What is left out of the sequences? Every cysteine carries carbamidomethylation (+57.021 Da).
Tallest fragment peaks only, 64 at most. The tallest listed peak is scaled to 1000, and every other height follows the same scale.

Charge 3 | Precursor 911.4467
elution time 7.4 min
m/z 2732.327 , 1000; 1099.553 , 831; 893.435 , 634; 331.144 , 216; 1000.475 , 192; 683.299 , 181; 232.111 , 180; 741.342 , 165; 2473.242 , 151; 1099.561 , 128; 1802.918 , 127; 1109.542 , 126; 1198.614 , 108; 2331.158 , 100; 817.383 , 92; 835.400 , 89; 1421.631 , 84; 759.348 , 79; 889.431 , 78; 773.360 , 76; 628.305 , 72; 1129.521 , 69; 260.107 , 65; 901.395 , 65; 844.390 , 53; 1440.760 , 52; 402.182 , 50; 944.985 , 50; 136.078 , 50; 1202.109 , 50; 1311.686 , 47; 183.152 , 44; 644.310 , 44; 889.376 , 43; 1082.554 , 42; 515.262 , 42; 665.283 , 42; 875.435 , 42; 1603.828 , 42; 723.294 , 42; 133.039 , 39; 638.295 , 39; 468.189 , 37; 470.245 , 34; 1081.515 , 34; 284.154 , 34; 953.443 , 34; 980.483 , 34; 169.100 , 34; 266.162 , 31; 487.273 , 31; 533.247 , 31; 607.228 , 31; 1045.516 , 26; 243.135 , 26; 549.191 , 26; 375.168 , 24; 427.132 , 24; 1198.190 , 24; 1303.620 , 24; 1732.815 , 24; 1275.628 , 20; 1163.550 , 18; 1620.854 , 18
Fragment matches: y4 (470.245), y6 +GT (628.305), y8 +NF (889.431), y10 +PI (1099.553), y11 +V (1198.614), y12 +L (1311.686), y13 +E (1440.760), y14 +Y (1603.828), y17 2+ +GVE (944.985), y18 2+ +A (980.483), y20 2+ +EE (1109.542), y21 +L (2331.158), y23 +AA (2473.242), b2 +CV (260.107), b3 +A (331.144), b4 +A (402.182), b5 +L (515.262), b6 +E (644.310), b7 +E (773.360), b8 +A (844.390), b9 +G (901.395), b10 +V (1000.475), b11 +E (1129.521), b13 +YE (1421.631), y2-H2O (266.162), a2 (232.111), a5 (487.273), parent (2732.327), LE internal (243.135), Imm-Y (136.078)
Candidate sequences:
1) CVAALEEAGVEYELVPINFGTGEHK - 0.50
2) CVAALEEAGVEYEIVPINFGTGEHK - 0.50
The sequence fits with Ile and with Leu.

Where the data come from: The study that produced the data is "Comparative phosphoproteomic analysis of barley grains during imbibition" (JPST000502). Conditions of this sample: organism: Hordeum vulgare; strain: Golden Promise; material: embryo; extract: phosphopeptide enrichment (HAMMOC, titania). Digestion enzyme: trypsin. The mass spectrometer was TripleTOF 5600.